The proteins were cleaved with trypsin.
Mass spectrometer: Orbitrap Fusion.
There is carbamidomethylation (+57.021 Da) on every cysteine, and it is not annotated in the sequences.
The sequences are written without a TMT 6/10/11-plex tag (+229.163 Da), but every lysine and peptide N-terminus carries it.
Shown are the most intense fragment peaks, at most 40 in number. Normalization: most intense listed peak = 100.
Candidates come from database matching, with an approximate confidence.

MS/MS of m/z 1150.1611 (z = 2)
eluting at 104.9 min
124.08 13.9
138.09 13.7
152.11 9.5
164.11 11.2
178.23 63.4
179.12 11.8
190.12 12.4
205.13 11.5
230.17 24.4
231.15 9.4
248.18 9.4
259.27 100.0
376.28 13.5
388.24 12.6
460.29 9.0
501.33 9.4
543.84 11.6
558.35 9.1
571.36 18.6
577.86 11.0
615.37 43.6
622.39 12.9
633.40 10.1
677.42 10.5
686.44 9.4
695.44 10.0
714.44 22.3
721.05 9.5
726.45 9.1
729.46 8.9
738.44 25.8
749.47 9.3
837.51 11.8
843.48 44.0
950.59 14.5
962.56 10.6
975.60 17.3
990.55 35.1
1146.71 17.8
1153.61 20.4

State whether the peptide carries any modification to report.
No, there is none to report.

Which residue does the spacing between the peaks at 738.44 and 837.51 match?
Gap of 99.07 observed, consistent with residue mass 99.07 for valine (V).

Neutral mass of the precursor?
2298.308 Da, calculated as (m/z − 1.00728) × 2.

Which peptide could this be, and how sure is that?
GTLNVEFYPVLVGSAFK
P(correct): 0.99
Also possible: none close

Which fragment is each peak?
y(1) (376.28); y(5) (738.44); y(6) (837.51); y(7) (950.59); y(9) (1146.71); b(2) (388.24); b(3) (501.33); b(4) (615.37); b(5) (714.44); b(6) (843.48); b(7) (990.55); b(8) (1153.61); a(5) (686.44); a(7) (962.56); cleaved tag (230.17)